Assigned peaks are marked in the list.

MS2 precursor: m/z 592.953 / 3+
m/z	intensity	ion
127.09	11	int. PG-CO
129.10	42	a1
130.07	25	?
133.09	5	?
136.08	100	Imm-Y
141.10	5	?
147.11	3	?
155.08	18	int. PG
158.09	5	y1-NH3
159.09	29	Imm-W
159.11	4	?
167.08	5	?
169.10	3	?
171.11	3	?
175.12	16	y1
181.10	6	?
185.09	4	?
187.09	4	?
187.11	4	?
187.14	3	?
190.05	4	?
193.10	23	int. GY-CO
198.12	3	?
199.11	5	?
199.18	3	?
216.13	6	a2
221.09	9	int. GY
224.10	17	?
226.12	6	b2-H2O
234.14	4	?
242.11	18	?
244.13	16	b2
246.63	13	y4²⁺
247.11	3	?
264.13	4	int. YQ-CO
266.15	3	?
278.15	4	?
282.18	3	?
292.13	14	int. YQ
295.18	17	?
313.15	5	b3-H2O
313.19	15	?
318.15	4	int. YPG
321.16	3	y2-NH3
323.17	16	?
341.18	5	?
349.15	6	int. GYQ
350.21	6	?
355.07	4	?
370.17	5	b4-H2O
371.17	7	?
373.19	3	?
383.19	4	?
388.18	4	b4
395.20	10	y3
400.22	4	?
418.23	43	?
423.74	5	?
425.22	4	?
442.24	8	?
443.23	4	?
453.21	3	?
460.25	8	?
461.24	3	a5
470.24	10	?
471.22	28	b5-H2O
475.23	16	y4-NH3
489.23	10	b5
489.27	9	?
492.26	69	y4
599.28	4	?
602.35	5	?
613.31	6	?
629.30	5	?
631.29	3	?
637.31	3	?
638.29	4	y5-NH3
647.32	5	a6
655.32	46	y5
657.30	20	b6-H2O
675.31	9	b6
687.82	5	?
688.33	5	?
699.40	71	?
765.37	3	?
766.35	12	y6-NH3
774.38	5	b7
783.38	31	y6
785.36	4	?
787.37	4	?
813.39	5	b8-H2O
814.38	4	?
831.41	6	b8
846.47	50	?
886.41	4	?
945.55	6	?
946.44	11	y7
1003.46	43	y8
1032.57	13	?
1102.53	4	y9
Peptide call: [Carbamidomethyl]-VSSGTWVGYQYPGYR (prob. 65%)
Precursor neutral mass: 1775.837 Da

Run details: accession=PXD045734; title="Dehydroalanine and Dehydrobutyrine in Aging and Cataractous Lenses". The sample comes from Homo sapiens. Lens regions homogenized and split into water-soluble, urea-soluble and urea-insoluble fractions; reduced, alkylated, trypsin-digested, STAGE-tip cleaned; nanoLC C18 90-min gradient, Q Exactive Plus, data-dependent HCD MS/MS. Conditions of this sample: material: lens fiber cells; extract: urea-insoluble fraction; lens region: cortex. Enzymatic digestion was performed using trypsin. Method used for fragmentation: HCD.